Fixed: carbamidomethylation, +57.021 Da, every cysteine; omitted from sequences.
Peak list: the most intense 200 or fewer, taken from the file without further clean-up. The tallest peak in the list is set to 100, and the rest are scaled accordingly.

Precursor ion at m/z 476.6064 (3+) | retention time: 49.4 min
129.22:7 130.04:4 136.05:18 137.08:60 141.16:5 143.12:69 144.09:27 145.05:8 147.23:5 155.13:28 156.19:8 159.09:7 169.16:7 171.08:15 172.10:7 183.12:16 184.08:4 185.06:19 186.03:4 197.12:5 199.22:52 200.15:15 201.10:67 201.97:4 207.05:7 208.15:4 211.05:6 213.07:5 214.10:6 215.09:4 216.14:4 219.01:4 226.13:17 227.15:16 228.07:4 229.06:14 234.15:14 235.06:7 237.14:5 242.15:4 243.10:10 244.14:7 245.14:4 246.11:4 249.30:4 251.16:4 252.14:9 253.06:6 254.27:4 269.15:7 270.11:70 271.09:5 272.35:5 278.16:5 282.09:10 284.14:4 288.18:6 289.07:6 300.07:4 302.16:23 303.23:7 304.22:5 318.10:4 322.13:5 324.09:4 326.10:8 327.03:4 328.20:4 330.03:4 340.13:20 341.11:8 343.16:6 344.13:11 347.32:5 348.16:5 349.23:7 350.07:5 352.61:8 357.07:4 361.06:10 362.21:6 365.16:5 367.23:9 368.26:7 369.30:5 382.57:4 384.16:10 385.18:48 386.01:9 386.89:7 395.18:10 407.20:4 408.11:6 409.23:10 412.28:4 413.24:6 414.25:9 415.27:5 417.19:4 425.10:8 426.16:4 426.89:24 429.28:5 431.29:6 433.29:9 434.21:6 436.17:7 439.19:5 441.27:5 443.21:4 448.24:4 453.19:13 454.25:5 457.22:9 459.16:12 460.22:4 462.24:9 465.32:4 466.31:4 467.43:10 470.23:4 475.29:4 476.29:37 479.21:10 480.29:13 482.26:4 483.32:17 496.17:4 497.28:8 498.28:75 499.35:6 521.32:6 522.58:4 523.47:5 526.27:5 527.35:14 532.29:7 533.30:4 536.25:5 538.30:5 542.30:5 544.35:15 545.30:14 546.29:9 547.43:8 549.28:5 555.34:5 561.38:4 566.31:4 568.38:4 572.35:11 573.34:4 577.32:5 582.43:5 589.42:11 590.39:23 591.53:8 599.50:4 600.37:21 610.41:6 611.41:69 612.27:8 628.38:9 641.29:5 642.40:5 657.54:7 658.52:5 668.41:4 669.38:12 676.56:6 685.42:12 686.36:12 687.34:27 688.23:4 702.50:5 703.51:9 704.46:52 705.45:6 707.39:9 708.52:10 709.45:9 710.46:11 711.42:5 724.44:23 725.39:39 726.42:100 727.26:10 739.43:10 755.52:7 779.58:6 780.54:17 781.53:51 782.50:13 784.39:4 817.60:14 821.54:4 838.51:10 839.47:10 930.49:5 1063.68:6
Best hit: DLK(+8)PQNLLIDDK(+8) (prob. 99%)
Mods: a heavy SILAC label on K3 and a heavy SILAC label on K12 | Precursor mass error: -2.0 ppm | Matched intensity: 30% | Backbone bonds with an ion: 10 of 11 | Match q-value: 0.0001 | Protein match: Cyclin-dependent kinase 1 (CDK1, P06493) | Residues: 128-139 | Taxon: Homo sapiens | Precursor neutral mass: 1426.797 Da | Order not shown by the fragments: D1-L2
Annotated peaks:
137.08: y1-H2O
155.13: y1
183.12: b3^2
201.10: a2
229.06: b2
252.14: y2-H2O
270.11: y2
365.16: b3
385.18: y3
386.01: y3 iso1
409.23: b7^2
462.24: b4
480.29: y4-H2O
498.28: y4
499.35: y4 iso1
572.35: b5-H2O
590.39: b5
591.53: b5 iso1
600.37: y10^2
611.41: y5
612.27: y5 iso1
704.46: b6
705.45: b6 iso1
724.44: y6
838.51: y7
930.49: b8
1063.68: y9

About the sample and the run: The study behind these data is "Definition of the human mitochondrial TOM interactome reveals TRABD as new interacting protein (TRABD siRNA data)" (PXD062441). The sample material stems from Homo sapiens. The study maps the human mitochondrial TOM complex interactome and identifies TRABD as a new interactor. In this dataset, HEK293 cells were treated with TRABD siRNA or non-targeting siRNA, SILAC labelled, and lysates were mixed to measure the effect of TRABD knockdown on the cellular proteome, in four biological replicates with a label switch. Experimental condition: strain: HEK293 Flp-In T-REx; material: whole cell lysate; medium: SILAC DMEM high glucose with 10% dialyzed FBS; time: 72 h after siRNA transfection; silac mix: TRABD siRNA versus non-targeting siRNA. Protein digestion was performed with trypsin. Instrument = Orbitrap Ascend; fragmentation = HCD. The fragment scans are low resolution (about ±0.5 m/z).